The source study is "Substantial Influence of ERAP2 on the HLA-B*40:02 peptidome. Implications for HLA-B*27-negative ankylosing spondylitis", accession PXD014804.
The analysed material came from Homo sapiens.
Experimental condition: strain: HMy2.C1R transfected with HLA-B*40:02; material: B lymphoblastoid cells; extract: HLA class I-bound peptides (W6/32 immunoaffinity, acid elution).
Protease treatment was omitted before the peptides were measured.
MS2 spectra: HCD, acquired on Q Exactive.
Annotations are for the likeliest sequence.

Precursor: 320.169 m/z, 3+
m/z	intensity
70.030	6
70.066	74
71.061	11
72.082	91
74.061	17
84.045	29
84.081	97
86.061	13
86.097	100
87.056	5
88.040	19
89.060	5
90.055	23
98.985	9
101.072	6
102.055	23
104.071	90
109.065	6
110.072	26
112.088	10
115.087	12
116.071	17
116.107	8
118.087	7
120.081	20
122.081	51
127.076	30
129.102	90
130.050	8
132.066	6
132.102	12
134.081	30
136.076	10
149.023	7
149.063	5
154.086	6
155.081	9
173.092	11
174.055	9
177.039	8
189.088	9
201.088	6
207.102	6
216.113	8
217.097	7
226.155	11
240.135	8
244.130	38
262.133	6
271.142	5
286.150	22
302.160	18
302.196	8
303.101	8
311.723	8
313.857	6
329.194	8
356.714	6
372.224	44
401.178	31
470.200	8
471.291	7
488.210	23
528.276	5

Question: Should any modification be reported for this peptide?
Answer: No modifications to list.

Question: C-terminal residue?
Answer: Alanine, written A.

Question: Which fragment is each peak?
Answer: {"imm P": 70.066, "imm V": 72.082, "imm E-H2O": 84.045, "imm K-NH3": 84.081, "imm D": 88.040, "y1": 90.055, "imm E": 102.055, "imm R-NH3": 112.088, "y3": 244.130, "b2": 286.150, "y4": 372.224, "b3": 401.178, "b4-H2O": 470.200, "y5": 471.291, "b4": 488.210}

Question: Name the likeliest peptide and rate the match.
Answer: REDSVKPGA
Conf.: confident, 99%

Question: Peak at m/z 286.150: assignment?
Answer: The peak at m/z 286.150 comes from b2, that is, the first 2 residues (RE), charge 1+.